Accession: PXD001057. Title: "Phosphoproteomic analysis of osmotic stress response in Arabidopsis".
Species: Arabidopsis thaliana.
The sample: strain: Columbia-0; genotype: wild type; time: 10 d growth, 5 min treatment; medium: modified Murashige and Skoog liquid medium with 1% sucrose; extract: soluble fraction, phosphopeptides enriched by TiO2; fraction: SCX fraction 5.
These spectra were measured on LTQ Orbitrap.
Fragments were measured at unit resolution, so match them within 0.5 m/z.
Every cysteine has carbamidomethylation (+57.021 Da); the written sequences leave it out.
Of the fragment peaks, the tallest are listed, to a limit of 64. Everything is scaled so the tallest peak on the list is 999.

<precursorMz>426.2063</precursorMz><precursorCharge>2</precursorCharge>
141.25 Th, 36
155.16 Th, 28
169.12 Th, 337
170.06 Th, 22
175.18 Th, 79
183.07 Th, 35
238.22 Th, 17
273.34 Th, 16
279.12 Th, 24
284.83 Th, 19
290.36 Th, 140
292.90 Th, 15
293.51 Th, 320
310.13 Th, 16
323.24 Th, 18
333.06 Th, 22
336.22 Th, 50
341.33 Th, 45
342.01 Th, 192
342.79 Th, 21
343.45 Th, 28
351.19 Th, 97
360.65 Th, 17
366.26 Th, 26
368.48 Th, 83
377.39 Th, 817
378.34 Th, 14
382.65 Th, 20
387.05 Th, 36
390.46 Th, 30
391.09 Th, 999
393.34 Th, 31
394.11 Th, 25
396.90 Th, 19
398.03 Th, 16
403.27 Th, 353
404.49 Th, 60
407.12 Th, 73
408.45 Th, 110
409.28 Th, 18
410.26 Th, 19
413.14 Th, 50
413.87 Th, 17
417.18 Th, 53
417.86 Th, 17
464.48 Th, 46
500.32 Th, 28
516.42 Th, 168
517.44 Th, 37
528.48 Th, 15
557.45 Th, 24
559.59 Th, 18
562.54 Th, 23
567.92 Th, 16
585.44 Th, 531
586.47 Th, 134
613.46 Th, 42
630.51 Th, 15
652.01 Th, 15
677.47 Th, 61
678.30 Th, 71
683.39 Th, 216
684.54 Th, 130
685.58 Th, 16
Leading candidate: APS[+79.9663]LLDR
P(correct): 50%
Next best: APS[+79.9663]IIDR - 50%
Precursor neutral mass: 850.398 Da
Annotation for the leading candidate:
141.25: a2+
169.12: b2+
175.18: y1+
238.22: b3-H3PO4+
290.36: y2+
293.51: y5-H3PO4++
336.22: b3+
342.01: y6-H3PO4++ or y5++
351.19: b4-H3PO4+
377.39: precursor-H3PO4++
391.09: y6++
403.27: y3+
464.48: b5-H3PO4+
516.42: y4+
517.44: y4+ 13C
585.44: y5-H3PO4+
586.47: y5-H3PO4+ 13C
677.47: b6+
683.39: y5+